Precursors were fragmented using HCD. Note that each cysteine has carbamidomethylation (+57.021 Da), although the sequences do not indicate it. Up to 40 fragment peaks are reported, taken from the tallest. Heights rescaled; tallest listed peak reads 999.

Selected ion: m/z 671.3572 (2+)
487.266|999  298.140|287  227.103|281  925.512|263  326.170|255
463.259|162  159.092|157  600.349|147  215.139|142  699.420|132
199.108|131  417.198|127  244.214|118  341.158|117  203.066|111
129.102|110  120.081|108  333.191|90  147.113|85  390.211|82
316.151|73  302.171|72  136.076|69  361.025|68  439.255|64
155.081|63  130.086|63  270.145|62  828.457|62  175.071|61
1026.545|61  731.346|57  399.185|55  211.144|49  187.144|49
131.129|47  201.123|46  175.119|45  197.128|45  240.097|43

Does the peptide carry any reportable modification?
No reportable modification.

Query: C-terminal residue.
It is lysine (K).

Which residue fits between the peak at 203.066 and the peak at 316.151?
That is a gap of 113.085, so it matches leucine or isoleucine (L/I) (residue mass 113.084).

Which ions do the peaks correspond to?
y1 at 147.113 | y2 at 333.191 | y3 at 390.211 | y4 at 487.266 | y5 at 600.349 | y6 at 699.420 | y7 at 828.457 | y8 at 925.512 | y8++ at 463.259 | y9 at 1026.545 | b2 at 203.066 | b3 at 316.151 | b4 at 417.198 | y1-H2O at 129.102 | y1-NH3 at 130.086 | b3-H2O at 298.140 | b4-H2O at 399.185 | a2 at 175.071 | PG internal at 155.081 | IT-CO internal at 187.144 | IT-H2O internal at 197.128 | TP internal at 199.108 | SI internal at 201.123 | LP internal at 211.144 | IT internal at 215.139 | PE internal at 227.103 | SIT internal at 302.171 | PEV internal at 326.170 | PGW internal at 341.158 | PEVL internal at 439.255 | W immonium at 159.092

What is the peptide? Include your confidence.
DSITPEVLPGWK - 0.99

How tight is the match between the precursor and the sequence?
The theoretical m/z is 671.3561, which gives an error of +1.7 ppm.

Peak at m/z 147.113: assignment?
The ion y1 accounts for m/z 147.113: the last residue (K), charge 1+.

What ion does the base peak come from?
It is y4 at m/z 487.266: the last 4 residues (PGWK), charge 1+.